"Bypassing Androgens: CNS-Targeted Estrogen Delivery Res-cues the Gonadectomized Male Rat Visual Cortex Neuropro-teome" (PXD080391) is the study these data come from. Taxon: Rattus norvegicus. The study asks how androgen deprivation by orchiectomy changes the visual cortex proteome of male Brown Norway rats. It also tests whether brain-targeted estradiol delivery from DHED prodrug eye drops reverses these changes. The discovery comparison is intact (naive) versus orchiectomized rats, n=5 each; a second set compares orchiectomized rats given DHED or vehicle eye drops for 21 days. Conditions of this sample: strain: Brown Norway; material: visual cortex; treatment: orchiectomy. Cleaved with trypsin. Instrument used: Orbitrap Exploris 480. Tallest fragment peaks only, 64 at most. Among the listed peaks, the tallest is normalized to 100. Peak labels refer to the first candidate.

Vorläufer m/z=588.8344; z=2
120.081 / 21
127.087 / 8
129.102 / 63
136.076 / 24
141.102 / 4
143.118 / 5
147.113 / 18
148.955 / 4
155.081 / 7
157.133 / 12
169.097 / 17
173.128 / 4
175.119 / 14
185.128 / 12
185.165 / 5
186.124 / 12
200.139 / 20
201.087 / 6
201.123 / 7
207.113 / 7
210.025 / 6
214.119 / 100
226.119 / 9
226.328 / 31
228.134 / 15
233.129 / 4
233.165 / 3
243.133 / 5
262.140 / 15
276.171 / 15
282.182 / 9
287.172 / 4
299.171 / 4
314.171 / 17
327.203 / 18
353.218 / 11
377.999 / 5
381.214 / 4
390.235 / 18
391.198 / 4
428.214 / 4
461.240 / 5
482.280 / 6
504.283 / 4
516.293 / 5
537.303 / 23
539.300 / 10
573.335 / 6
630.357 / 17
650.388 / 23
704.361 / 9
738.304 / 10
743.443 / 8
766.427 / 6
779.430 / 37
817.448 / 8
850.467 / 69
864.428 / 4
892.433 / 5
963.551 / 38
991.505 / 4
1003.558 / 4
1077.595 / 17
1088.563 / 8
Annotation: y1+ +K (147.11), y2+ +D (262.14), y3+ +K (390.24), y4+ +F (537.30), y5+ +L (650.39), y6+ +E (779.43), y7+ +A (850.47), y8+ +L (963.55), y8++ (482.28), y9+ +N (1077.60), y9++ (539.30), b2+ +VN (214.12), b3+ +L (327.20), y1-H2O+ (129.10), b4-NH3+ (381.21), a2+ (186.12), internal-LA-CO (157.13), internal-LA (185.13), internal-NL-CO (200.14), internal-AE (201.09), internal-NL (228.13), internal-EL (243.13), internal-FK (276.17), internal-NLA (299.17), internal-LAE (314.17), internal-FKD (391.20), internal-NLAE (428.21), internal-AELF (461.24), internal-LFKD (504.28), imm(F) (120.08)
Best hit: VNLAELFKDK [99%]
PTMs: none; Matched intensity: 69%; Taxon: Rattus norvegicus; Precursor neutral mass: 1175.654 Da; Residues whose order the peaks leave open: none